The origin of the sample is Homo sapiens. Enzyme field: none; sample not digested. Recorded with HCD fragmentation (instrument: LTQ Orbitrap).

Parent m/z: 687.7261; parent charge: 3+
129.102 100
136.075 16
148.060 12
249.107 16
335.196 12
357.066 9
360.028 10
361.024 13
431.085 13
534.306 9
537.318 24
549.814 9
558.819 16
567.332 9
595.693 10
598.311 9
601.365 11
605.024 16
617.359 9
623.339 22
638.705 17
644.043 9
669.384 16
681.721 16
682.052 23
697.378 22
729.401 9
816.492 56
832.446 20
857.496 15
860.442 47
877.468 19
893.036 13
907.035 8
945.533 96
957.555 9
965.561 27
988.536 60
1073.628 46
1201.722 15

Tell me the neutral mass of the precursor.
2060.156 Da = 3 × (m/z − 1.00728).

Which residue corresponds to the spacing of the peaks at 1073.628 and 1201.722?
The residue mass of lysine (K) is 128.095, which matches the gap of 128.094.

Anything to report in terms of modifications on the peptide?
No, none to report.

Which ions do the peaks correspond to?
y1 +E = 148.060, y2 +T = 249.107, y5 +RVI = 617.359, y7 +KA = 816.492, y8 +E = 945.533, y9 +K = 1073.628, y9^2 = 537.318, y10 +K = 1201.722, y10^2 = 601.365, y16^2 = 965.561, y16^3 = 644.043, b5 = 598.311, b6 +V = 697.378, b7 +Y = 860.442, b8 +K = 988.536, b9^2 +K = 558.819, b10^2 +E = 623.339, b15^2 = 907.035, b16^2 +T = 957.555, b9-H2O^2 = 549.814, a6 = 669.384, a7 = 832.446, parent-H2O^3 = 681.721, parent-NH3^3 = 682.052, int PVRNVY = 729.401, imm. Y = 136.075

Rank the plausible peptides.
MPVRNVYKKEKARVITE
How sure: near certain
Other candidates: -